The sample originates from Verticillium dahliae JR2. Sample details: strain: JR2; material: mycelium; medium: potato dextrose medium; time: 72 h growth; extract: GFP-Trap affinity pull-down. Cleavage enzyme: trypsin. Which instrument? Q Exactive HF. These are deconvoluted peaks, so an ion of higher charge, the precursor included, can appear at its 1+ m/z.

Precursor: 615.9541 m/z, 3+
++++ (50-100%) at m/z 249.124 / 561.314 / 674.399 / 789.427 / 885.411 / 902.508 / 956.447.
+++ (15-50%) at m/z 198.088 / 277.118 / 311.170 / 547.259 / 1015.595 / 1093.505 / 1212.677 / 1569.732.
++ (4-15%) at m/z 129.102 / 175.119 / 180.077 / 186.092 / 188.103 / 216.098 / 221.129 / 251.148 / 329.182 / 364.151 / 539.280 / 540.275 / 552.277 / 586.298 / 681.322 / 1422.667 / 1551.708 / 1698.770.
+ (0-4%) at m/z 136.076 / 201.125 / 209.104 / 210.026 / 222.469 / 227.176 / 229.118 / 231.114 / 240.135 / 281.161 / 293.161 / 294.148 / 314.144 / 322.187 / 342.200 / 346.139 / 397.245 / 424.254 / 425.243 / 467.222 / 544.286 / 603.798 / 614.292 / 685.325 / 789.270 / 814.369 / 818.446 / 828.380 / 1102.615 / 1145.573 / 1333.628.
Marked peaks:
175.119  y1 +R
552.277  y4 +TFE
681.322  y5 +E
828.380  y6 +F
885.411  y7 +G
956.447  y8 +A
1093.505  y9 +H
547.259  y9^2+
603.798  y10^2+ +L
1422.667  y12 +TD
1569.732  y13 +F
1698.770  y14 +E
277.118  b2 +FE
1551.708  y13-H2O
249.124  a2
201.125  int(DL-CO)
209.104  int(HA)
229.118  int(DL)
251.148  int(LH)
322.187  int(LHA)
346.139  int(FTD-H2O)
364.151  int(FTD)
467.222  int(TDLH)
Peptide matches:
- FEFTDLHAGFETFER: 99%
Modified residues: none | Molecular formula: C86H116N20O26 | Calculated mass: 1844.8370 Da | Mass error: +1.9 ppm | Bond coverage: 11 of 14 | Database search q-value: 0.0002 | Source protein: homoisocitrate dehydrogenase (BJF96_g1131, A0A2J8D203) | Stretches of unproven order: T4-D5, T12-E14